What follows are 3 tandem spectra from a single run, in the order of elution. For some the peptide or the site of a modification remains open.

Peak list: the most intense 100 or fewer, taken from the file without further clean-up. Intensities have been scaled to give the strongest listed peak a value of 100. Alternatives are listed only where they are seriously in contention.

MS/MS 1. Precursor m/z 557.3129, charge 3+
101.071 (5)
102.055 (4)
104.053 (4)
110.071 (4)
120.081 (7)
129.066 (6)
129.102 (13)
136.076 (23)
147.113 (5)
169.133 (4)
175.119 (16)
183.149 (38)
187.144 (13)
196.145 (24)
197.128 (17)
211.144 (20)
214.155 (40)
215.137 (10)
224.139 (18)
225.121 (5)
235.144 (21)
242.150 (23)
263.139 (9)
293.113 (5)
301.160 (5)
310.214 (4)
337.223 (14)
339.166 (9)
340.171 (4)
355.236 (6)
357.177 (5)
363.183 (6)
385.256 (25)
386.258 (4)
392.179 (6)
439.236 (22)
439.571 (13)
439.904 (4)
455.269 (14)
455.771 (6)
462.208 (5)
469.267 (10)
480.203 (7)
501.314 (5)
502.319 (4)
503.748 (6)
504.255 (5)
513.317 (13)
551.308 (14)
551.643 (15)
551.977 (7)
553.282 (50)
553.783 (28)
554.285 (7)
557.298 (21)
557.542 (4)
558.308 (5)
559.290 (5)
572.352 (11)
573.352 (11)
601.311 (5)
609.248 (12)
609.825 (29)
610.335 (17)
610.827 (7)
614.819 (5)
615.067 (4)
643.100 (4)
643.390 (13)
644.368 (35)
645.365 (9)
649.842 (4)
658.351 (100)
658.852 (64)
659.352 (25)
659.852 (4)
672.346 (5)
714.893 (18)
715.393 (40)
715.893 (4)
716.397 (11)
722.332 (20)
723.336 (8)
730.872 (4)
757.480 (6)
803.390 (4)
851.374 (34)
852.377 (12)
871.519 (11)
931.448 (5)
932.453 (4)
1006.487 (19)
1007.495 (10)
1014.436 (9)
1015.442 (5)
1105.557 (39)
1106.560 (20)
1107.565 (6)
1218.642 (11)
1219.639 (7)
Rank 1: QILPIVN[-17.0265]GHAMQPLR - 0.70
Annotated peaks:
101.071: a1
104.053: imm(M)
110.071: imm(H)
175.119: y1
183.149: internal LP-CO
211.144: internal LP
214.155: a2
224.139: b2-H2O
225.121: b2-NH3
242.150: b2
310.214: internal PIV
337.223: b3-H2O
355.236: b3
385.256: y3
386.258: y3 iso1
439.236: y12^3+
439.571: y12^3+ iso1
439.904: y12^3+ iso2
469.267: b9-H2O^2+
503.748: y9^2+
504.255: y9^2+ iso1
513.317: y4
551.308: parent-H2O^3+
551.643: parent-H2O^3+ iso1
551.977: parent-H2O^3+ iso2
553.282: y10^2+
553.783: y10^2+ iso1
554.285: y10^2+ iso2
601.311: y11-NH3^2+
609.825: y11^2+
649.842: y12-NH3^2+
658.351: y12^2+
658.852: y12^2+ iso1
659.352: y12^2+ iso2
659.852: y12^2+ iso3
714.893: y13^2+
715.393: y6
716.397: y6 iso1
1006.487: y9
1007.495: y9 iso1
1105.557: y10
1106.560: y10 iso1
1107.565: y10 iso2
1218.642: y11
1219.639: y11 iso1

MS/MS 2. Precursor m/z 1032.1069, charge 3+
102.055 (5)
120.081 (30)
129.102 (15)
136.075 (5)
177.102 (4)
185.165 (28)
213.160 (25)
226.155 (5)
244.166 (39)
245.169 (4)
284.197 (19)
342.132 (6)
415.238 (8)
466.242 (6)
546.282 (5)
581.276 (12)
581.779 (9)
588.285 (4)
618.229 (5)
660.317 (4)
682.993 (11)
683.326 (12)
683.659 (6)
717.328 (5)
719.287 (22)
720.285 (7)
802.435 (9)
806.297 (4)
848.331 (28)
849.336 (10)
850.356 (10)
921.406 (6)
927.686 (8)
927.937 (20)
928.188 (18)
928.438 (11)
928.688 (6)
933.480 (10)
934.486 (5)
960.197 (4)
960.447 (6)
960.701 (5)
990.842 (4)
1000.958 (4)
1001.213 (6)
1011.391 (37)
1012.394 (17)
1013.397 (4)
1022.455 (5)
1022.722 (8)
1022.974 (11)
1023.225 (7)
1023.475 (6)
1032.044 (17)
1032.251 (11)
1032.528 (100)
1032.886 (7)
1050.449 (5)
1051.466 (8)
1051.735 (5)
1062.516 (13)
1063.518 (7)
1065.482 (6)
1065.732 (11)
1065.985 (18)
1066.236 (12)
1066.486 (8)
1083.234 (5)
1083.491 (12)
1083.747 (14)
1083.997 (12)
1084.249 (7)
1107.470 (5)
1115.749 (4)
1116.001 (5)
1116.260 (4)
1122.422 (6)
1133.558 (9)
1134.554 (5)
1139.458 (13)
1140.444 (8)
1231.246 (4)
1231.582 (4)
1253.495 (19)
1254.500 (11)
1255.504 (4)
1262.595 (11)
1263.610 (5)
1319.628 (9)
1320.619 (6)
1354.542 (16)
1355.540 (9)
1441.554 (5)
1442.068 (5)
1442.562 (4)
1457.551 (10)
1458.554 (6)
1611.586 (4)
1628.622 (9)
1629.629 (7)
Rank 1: VLAMMKQMEAEGFGNCTNQYE[-18.0106]CEAACP[+15.9949]K - 0.40
Annotated peaks:
102.055: imm(E)
120.081: imm(F)
129.102: y1-H2O
136.075: imm(Y)
185.165: a2
213.160: b2
284.197: b3
415.238: b4
546.282: b5
660.317: b12^2+
719.287: y7-H2O
720.285: y7-H2O iso1
802.435: b7
806.297: y15-NH3^2+
848.331: y8
849.336: y8 iso1
921.406: b17^2+
933.480: b8
934.486: b8 iso1
1011.391: y9
1012.394: y9 iso1
1013.397: y9 iso2
1062.516: b9
1063.518: b9 iso1
1122.422: y10-NH3
1133.558: b10
1134.554: b10 iso1
1139.458: y10
1253.495: y11
1254.500: y11 iso1
1255.504: y11 iso2
1262.595: b11
1319.628: b12
1354.542: y12
1355.540: y12 iso1
1441.554: y26^2+
1457.551: y13
1458.554: y13 iso1
1611.586: y15-NH3
1628.622: y15
1629.629: y15 iso1

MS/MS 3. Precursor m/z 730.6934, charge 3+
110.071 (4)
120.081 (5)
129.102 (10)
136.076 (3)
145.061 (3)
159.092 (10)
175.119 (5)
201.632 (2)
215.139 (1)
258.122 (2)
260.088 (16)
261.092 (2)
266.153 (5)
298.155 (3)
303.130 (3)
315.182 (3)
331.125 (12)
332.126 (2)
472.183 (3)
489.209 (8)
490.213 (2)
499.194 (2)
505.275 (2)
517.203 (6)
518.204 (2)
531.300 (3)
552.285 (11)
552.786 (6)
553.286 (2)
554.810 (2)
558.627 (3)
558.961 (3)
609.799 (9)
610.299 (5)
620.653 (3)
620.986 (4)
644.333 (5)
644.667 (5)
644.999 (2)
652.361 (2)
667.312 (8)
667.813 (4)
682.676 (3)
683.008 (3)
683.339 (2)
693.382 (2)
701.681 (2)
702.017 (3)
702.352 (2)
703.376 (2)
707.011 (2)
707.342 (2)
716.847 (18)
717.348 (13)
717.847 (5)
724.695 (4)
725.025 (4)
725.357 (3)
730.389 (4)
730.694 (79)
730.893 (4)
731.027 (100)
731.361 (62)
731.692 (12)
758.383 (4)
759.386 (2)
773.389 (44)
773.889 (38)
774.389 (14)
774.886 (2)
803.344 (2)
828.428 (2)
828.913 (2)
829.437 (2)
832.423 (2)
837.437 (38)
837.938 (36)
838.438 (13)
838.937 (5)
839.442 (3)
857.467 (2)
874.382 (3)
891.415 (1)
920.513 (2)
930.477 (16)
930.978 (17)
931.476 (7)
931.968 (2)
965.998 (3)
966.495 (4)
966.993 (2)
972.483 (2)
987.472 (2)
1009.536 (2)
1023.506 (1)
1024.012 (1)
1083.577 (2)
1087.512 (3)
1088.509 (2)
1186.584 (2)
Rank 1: SGDAWKLVDDVLAC[+71.0371]DEARR - 0.75
Annotated peaks:
145.061: b2
159.092: imm(W)
175.119: y1
201.632: y3^2+
258.122: internal AW
260.088: b3
261.092: b3 iso1
266.153: y4^2+
303.130: a4
315.182: internal WK
331.125: b4
332.126: b4 iso1
489.209: a5
490.213: a5 iso1
499.194: b5-H2O
517.203: b5
518.204: b5 iso1
531.300: y4
552.285: y9^2+
552.786: y9^2+ iso1
553.286: y9^2+ iso2
609.799: y10^2+
610.299: y10^2+ iso1
644.333: y16^3+
644.667: y16^3+ iso1
644.999: y16^3+ iso2
667.312: y11^2+
667.813: y11^2+ iso1
682.676: y17^3+
683.008: y17^3+ iso1
683.339: y17^3+ iso2
701.681: y18^3+
702.017: y18^3+ iso1
702.352: y18^3+ iso2
716.847: y12^2+
717.348: y12^2+ iso1
717.847: y12^2+ iso2
724.695: parent-H2O^3+
725.025: parent-H2O^3+ iso1
725.357: parent-H2O^3+ iso2
730.389: a7
730.694: parent^3+
731.027: parent^3+ iso1
731.361: parent^3+ iso2
731.692: parent^3+ iso3
758.383: b7
759.386: b7 iso1
773.389: y13^2+
773.889: y13^2+ iso1
774.389: y13^2+ iso2
774.886: y13^2+ iso3
803.344: y6-NH3
828.428: y14-H2O^2+
837.437: y14^2+
837.938: y14^2+ iso1
838.438: y14^2+ iso2
838.937: y14^2+ iso3
874.382: y7-NH3
891.415: y7
930.477: y15^2+
930.978: y15^2+ iso1
931.476: y15^2+ iso2
965.998: y16^2+
966.495: y16^2+ iso1
966.993: y16^2+ iso2
972.483: b9
987.472: y8-NH3
1023.506: y17^2+
1024.012: y17^2+ iso1
1087.512: b10
1088.509: b10 iso1
1186.584: b11

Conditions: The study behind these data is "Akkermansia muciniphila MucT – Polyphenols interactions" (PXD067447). Origin (species): Akkermansia muciniphila ATCC BAA-835. The sample: strain: MucT (ATCC BAA-835); material: cells; medium: basal medium; treatment: vehicle control; time: 21 h. The digesting enzyme was trypsin. Recorded with HCD fragmentation (instrument: Orbitrap Exploris 480).